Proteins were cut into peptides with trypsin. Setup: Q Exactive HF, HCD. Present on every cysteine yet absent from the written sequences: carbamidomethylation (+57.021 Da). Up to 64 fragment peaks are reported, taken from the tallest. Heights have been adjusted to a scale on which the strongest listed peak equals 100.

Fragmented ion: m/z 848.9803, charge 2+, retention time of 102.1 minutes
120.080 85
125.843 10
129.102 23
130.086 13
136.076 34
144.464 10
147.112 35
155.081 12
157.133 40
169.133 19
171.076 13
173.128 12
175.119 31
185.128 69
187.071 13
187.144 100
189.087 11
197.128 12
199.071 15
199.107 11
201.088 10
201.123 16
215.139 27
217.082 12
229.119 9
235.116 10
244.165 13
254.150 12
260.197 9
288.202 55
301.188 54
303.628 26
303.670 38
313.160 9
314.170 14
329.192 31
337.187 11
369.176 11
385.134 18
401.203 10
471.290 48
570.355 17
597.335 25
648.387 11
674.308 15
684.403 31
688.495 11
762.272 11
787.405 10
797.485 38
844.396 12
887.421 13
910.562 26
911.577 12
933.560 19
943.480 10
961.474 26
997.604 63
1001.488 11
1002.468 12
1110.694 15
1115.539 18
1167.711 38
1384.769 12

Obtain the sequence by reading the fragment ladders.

With a charge of 2+, the precursor at m/z 848.9803 amounts to 1695.946 Da as a neutral molecule.

y series, reading in from the C-terminus, initial value water plus a proton (19.018):
y1 147.112: +128.094 = K
y2 244.165: +97.053 = P
y3 301.188: +57.023 = G
y5 471.290: +170.102 = a gap that fits A + V, or G + L/I (order open)
y6 570.355: +99.065 = V
y7 684.403: +114.048 = N
y8 797.485: +113.082 = L/I
y9 910.562: +113.077 = L/I
y10 997.604: +87.042 = S
y11 1110.694: +113.090 = L/I
y12 1167.711: +57.017 = G
Last y -> MH+ (whole peptide): 529.24 = residues not identified by this step

The b ions, taken from the N-terminus, build up from a proton (1.007):
b2 185.128: +184.121 = a gap that fits A + L/I (order open)
b3 314.170: +129.042 = E
b4 401.203: +87.033 = S

Given the precursor mass, the b ion at 401.203 and the y ion at 1167.711 break bonds that are 129.05 apart: E

Together the steps give [184.121 Da]ESEGLSLLNV[170.102 Da]GPK, with each open stretch written as its mass. Leu and Ile weigh the same, so both are written L.

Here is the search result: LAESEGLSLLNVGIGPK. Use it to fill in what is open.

184.121 = LA (calculated 184.121)
170.102 = GI (calculated 170.106)
The peptide's calculated mass is 1695.941 Da.

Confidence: highly likely
Peak assignments:
147.112: y1
244.165: y2
301.188: y3
471.290: y5
570.355: y6
684.403: y7
797.485: y8
910.562: y9
997.604: y10
1110.694: y11
1167.711: y12
185.128: b2
314.170: b3
401.203: b4
129.102: y1-18
130.086: y1-17
157.133: a2